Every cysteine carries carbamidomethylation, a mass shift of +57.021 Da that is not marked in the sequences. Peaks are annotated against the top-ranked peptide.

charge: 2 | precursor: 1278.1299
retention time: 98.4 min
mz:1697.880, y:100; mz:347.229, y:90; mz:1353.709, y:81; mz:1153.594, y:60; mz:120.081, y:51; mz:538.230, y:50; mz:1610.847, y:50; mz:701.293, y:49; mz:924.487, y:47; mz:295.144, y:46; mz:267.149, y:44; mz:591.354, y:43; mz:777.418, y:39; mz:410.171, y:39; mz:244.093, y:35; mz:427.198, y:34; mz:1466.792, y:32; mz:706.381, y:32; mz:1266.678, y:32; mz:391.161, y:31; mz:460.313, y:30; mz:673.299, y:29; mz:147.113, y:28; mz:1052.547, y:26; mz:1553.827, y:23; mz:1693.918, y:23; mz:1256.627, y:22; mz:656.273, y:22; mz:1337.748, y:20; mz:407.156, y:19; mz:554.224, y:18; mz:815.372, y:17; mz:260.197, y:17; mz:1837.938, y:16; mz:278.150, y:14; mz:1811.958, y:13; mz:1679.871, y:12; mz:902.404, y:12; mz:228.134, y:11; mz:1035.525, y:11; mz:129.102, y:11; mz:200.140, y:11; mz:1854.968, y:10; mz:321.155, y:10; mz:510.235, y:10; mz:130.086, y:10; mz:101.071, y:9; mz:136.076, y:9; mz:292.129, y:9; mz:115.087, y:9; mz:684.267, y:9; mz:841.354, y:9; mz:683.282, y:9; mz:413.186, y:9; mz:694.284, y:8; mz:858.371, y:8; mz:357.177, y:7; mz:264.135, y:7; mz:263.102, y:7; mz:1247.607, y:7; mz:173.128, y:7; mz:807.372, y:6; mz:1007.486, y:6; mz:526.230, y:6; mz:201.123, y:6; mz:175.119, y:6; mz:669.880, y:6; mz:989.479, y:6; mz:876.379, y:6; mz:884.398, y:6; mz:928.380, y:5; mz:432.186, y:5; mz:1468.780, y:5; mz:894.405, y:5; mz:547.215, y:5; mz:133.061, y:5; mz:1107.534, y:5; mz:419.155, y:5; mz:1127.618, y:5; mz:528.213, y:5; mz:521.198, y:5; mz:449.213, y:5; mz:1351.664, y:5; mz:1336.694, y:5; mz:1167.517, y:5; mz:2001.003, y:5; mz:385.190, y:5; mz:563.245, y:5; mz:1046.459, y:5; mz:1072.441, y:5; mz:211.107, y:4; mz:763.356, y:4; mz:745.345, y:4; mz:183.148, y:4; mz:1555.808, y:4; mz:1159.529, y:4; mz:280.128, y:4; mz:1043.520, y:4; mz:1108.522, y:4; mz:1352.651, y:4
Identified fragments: y1 +K (147.113) | y2 +L (260.197) | y3 +S (347.229) | y4 +I (460.313) | y5 +M (591.354) | y6 +D (706.381) | y7 +A (777.418) | y8 +F (924.487) | y9 +Q (1052.547) | y10 +T (1153.594) | y11 +L (1266.678) | y12 +S (1353.709) | y13 +L (1466.792) | y14 +S (1553.827) | y15 +G (1610.847) | y16 +S (1697.880) | y17 +R(cit) (1854.968) | b2 +FF (295.144) | b3 +D (410.171) | b4 +Q (538.230) | b5 +Y (701.293) | b6 +R(cit) (858.371) | y1-H2O (129.102) | y1-NH3 (130.086) | y9-NH3 (1035.525) | y12-NH3 (1336.694) | y16-H2O (1679.871) | y17-NH3 (1837.938) | y18-NH3 (2001.003) | b5-H2O (683.282) | b5-NH3 (684.267) | b6-NH3 (841.354) | b7-NH3 (928.380) | b9-NH3 (1072.441) | a2 (267.149) | a4 (510.235) | a5 (673.299) | int SL-CO (173.128) | int SL (201.123) | int DQ (244.093) | int FD (263.102) | int QY-CO (264.135) | int QY (292.129) | int YR(cit) (321.155) | int FDQ (391.161) | int DQY (407.156) | int QYR(cit) (449.213) | int FDQY (554.224) | imm(Q) (101.071) | imm(F) (120.081) | imm(Y) (136.076)
Possible sequences:
  FFDQYR(cit)SGSLSLTQFADMISLK (99%)
Modifications: citrullination on R6; Precursor error: +1.5 ppm; Share of listed intensity explained: 77%; Order not shown by the fragments: none

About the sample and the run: This sample is of Homo sapiens origin. Proteolytic enzyme: trypsin. Peptide fragmentation: HCD.